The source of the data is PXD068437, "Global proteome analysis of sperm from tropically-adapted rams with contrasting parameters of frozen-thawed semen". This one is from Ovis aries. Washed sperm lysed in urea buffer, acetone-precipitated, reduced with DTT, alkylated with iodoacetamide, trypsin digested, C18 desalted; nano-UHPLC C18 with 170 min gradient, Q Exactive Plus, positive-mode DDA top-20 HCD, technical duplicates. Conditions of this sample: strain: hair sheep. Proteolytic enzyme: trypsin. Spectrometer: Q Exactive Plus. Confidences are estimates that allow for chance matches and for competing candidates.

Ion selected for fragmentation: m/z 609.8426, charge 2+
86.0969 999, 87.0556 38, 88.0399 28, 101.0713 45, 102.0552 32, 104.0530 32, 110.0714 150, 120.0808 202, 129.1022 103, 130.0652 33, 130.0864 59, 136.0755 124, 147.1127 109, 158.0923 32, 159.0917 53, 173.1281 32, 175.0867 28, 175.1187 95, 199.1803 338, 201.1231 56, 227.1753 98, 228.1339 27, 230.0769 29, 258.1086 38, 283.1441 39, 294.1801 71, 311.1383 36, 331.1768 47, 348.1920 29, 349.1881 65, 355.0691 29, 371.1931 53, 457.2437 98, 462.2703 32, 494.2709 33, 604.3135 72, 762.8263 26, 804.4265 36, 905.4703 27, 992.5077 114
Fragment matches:
  147.1127 y1 +K
  294.1801 y2 +F
  457.2437 y3 +Y
  604.3135 y4 +F
  804.4265 y6 +SL
  905.4703 y7 +T
  992.5077 y8 +S
  227.1753 b2 +LL
  129.1022 y1-H2O
  130.0864 y1-NH3
  199.1803 a2
  173.1281 int(LS-CO)
  201.1231 int(LS)
  283.1441 int(FY-CO)
  311.1383 int(FY)
  348.1920 int(SLF)
  86.0969 imm L/I
  120.0808 imm F
  136.0755 imm Y
ID: LLSTSLFYFK [confident, 99%]
Calculated mass: 1217.6696 Da
Bonds covered: 7 of 9
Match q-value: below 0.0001
Precursor neutral mass: 1217.671 Da